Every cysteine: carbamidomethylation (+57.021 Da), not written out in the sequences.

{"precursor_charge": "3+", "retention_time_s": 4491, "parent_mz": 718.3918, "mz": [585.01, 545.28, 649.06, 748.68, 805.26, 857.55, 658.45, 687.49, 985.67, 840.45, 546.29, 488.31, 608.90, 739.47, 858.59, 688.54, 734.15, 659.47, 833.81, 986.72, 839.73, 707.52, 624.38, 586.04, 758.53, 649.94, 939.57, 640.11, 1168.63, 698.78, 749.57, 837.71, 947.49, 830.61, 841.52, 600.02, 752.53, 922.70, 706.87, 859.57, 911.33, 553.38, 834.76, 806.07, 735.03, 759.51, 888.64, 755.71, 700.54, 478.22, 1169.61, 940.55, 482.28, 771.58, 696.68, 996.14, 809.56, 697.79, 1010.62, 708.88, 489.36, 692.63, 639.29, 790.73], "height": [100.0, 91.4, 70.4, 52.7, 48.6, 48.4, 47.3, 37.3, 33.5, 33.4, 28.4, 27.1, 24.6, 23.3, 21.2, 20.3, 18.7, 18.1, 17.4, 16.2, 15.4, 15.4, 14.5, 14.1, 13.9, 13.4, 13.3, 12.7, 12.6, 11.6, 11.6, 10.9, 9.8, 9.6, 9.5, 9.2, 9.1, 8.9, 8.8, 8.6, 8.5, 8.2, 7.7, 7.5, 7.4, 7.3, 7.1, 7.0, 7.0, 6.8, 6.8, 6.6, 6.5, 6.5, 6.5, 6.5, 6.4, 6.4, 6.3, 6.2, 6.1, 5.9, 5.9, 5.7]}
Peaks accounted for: y(4) at 488.31, y(5) +G at 545.28, y(6) +L at 658.45, y(7) +L at 771.58, y(11) at 1168.63, y(11)²⁺ at 585.01, y(12)²⁺ +Q at 649.06, y(13)²⁺ +V at 698.78, y(14)²⁺ +A at 734.15, y(15)²⁺ +I at 790.73, b(6) at 687.49, b(7) +A at 758.53, b(8) +V at 857.55, b(9) +Q at 985.67, b(14)²⁺ at 748.68, b(15)²⁺ +L at 805.26, b(16)²⁺ +G at 833.81, b(14)-H2O²⁺ at 739.47, y(4) M+1 at 489.36, y(5) M+1 at 546.29, y(6) M+1 at 659.47, b(6) M+1 at 688.54, b(7) M+1 at 759.51, b(8) M+1 at 858.59, b(9) M+1 at 986.72, y(11) M+1 at 1169.61
Proposed sequence: FILEAIAVQPGDQLLGPESR
Conf.: 0.99
PTMs: none
Molecular formula: C97H157N25O30
Monoisotopic mass: 2152.1528 Da
Backbone bonds with an ion: 9 of 19
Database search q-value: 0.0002
From protein: Huntingtin (Htt, P42859)
Residues: 2292-2311
Taxon: Mus musculus
Precursor neutral mass: 2152.154 Da

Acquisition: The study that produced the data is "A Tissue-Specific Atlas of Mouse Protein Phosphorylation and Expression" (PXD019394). Derived from Mus musculus. Sample details: run type: fraction series; material: brain; extract: whole proteome, in-gel tryptic digest; fraction: 2. The protease used was trypsin. Precursors were fragmented using CID; instrument: LTQ Orbitrap. Expect fragment mass errors of up to 0.5 m/z.